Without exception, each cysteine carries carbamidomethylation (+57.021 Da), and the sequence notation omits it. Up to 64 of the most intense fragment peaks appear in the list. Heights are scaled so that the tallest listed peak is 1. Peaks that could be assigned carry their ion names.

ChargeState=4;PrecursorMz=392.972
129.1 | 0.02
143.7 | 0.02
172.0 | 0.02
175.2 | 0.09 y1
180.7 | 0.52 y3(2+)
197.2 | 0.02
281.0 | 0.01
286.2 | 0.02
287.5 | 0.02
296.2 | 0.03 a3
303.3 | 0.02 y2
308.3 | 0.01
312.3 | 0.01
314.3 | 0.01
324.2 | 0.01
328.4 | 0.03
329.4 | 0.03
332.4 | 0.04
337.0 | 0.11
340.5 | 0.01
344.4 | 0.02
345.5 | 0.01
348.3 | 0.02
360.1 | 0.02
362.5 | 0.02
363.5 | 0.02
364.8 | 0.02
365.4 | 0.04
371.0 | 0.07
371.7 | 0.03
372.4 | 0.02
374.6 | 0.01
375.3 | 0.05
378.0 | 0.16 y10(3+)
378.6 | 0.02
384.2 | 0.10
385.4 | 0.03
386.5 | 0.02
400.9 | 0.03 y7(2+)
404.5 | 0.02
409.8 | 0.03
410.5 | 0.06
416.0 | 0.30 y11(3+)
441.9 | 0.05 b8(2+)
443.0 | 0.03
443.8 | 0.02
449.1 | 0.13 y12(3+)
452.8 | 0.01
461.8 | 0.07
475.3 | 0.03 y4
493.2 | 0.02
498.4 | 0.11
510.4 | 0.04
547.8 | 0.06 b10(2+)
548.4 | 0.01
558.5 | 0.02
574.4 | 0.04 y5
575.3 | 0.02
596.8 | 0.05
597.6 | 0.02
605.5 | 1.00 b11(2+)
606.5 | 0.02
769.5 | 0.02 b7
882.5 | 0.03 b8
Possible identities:
  [Gln->pyro-Glu]-QLVNHGHILVDGKR | very strong
Theoretical neutral mass: 1567.8583 Da
Matched intensity: 63%
Backbone bonds with an ion: 10 of 13
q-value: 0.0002
Protein: Small ribosomal subunit protein uS4 (rpsD, A6QHQ3)
Taxon: Staphylococcus aureus
Precursor neutral mass: 1567.859 Da
Order taken from the database: Q1-L2, H5-H7

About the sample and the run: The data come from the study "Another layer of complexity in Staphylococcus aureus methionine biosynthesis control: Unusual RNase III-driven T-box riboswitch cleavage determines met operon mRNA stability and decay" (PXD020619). Derived from Staphylococcus aureus subsp. aureus str. Newman. Glass-bead lysis, TCEP reduction, iodoacetamide alkylation, tryptic in-solution digest, C18 ZipTip desalting; nanoLC (20 cm C18, 180 min acetonitrile gradient) on Orbitrap Elite/Velos Pro, full scan at 60,000 resolution, top-20 CID MS/MS in ion trap. Sample conditions: strain: Newman; material: cells; medium: chemically defined medium without methionine; treatment: methionine addition after methionine deprivation; dose: 10 mM methionine; time: 60 min after methionine addition; method: Orbitrap Elite, label-free. The proteins underwent trypsin digestion. Note that fragmentation was by CID. Fragments were measured at unit resolution, so match them within 0.5 m/z.